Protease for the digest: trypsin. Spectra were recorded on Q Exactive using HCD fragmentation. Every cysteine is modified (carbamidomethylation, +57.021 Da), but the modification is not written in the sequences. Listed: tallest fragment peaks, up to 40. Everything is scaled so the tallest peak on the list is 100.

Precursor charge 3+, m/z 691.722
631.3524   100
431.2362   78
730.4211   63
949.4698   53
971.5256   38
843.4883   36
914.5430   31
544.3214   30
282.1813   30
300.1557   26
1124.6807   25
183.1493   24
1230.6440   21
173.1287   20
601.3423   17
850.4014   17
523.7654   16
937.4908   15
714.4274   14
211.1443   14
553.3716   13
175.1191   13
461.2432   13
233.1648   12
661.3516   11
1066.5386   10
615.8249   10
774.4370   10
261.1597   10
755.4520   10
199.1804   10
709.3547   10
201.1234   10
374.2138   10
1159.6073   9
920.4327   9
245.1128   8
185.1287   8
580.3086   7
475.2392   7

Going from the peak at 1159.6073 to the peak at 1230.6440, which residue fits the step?
The two peaks differ by 71.0367; this matches alanine (A), residue mass 71.0371.

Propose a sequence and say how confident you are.
1. FLAELM[Oxidation]EVPIAIVSLGAQR (prob. 99%)

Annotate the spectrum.
173.1287 (SL-CO internal); 175.1191 (y1); 183.1493 (PI-CO internal); 185.1287 (LA internal); 201.1234 (SL internal); 211.1443 (PI internal); 233.1648 (a2); 261.1597 (b2); 282.1813 (PIA internal); 374.2138 (y3); 431.2362 (y4); 461.2432 (b4); 544.3214 (y5); 631.3524 (y6); 730.4211 (y7); 850.4014 (b7); 914.5430 (y9); 949.4698 (b8); 1124.6807 (y11); 1159.6073 (b10); 1230.6440 (b11)

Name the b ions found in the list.
b2, b4, b7, b8, b10 and b11.